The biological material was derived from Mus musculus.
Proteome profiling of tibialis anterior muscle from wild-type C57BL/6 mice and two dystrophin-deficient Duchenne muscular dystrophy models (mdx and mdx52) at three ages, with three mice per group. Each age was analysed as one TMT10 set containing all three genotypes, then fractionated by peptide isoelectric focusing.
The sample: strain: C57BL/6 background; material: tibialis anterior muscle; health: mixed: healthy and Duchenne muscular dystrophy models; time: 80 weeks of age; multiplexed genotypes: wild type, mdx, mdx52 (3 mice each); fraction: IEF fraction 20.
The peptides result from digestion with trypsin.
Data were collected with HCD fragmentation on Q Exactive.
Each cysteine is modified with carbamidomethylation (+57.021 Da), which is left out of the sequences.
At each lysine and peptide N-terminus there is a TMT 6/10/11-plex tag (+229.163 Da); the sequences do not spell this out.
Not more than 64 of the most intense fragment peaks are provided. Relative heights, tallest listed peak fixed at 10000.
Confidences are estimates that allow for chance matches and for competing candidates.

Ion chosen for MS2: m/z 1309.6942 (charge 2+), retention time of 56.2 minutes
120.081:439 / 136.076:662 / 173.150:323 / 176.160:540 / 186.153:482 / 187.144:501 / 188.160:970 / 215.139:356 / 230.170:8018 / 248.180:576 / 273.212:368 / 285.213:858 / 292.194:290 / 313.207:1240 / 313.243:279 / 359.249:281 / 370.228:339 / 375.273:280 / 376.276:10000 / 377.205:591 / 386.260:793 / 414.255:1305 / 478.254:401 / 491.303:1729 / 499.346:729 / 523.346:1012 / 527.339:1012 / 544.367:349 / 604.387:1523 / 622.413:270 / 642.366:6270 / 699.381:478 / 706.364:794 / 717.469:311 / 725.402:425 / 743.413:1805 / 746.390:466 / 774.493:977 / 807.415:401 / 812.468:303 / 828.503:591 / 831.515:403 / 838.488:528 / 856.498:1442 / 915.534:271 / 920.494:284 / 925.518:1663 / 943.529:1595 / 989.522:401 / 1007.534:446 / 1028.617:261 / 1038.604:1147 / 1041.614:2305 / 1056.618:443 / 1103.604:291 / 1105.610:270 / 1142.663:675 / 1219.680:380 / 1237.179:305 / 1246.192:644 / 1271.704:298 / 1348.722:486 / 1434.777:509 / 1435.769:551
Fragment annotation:
376.276 y1
491.303 y2
604.387 y3
717.469 y4
774.493 y5
1105.610 y8
377.205 b1
478.254 b2
706.364 b4
807.415 b5
920.494 b6
1007.534 b7
359.249 y1-NH3
1041.614 y8-CH4SO
1142.663 y9-CH4SO
1271.704 y10-CH4SO
1434.777 y11-CH4SO
414.255 b2-CH4SO
527.339 b3-CH4SO
642.366 b4-CH4SO
743.413 b5-CH4SO
856.498 b6-CH4SO
943.529 b7-CH4SO
989.522 b7-H2O
1056.618 b8-CH4SO
1219.680 b9-CH4SO
1348.722 b10-CH4SO
136.076 Y immonium
230.170 tag ion
1435.769 y11-CH4SO isotope
Hits:
1. M(ox)TLDTLSIYETPSM(ox)GLLDK (confident, 99%)
Modifications: oxidation on M1 and oxidation on M14
Chemical formula: C109[13C]8H194N22[15N]2O38S2
Theoretical neutral mass: 2617.3636 Da
Precursor error: +3.9 ppm
Bond coverage: 12 of 18
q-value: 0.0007
Source protein: Eukaryotic translation initiation factor 3 subunit B (Eif3b, Q8JZQ9)
Protein positions: 430-448
Species: Mus musculus